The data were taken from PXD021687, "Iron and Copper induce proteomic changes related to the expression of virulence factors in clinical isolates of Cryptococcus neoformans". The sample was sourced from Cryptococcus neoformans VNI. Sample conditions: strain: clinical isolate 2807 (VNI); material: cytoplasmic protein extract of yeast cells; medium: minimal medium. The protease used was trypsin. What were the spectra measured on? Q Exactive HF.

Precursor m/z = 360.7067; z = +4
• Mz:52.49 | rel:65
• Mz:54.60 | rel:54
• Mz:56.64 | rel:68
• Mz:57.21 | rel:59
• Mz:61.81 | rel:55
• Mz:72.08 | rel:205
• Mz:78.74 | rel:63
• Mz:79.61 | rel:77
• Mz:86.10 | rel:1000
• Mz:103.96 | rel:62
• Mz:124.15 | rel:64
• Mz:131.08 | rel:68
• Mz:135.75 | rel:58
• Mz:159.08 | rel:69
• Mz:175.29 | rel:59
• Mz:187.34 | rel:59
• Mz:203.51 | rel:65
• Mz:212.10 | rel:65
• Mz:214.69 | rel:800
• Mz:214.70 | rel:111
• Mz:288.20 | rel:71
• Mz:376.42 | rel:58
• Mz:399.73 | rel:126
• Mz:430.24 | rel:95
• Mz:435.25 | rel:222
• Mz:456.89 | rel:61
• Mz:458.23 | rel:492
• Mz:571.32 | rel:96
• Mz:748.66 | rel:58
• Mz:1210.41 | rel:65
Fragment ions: 72.08 [immonium V] | 86.10 [immonium L/I] | 131.08 [int. AS-CO] | 159.08 [int. AS] | 288.20 [y2] | 399.73 [y7++] | 430.24 [a4] | 435.25 [y8++] | 458.23 [b4] | 571.32 [b5]
First choice: DRSVLASASHKLR (very likely)
PTMs: none | Chemical formula: C60H106N22O19 | Monoisotopic mass: 1438.8005 Da | Matched intensity: 55% | Backbone bonds with an ion: 4 of 12 | Protein: Multifunctional fusion protein (CNAG_05602, J9W469) | Protein positions: 468-480 | Species: Cryptococcus neoformans | Neutral mass: 1438.798 Da | Order taken from the database: D1-V4, S7-K11, L12-R13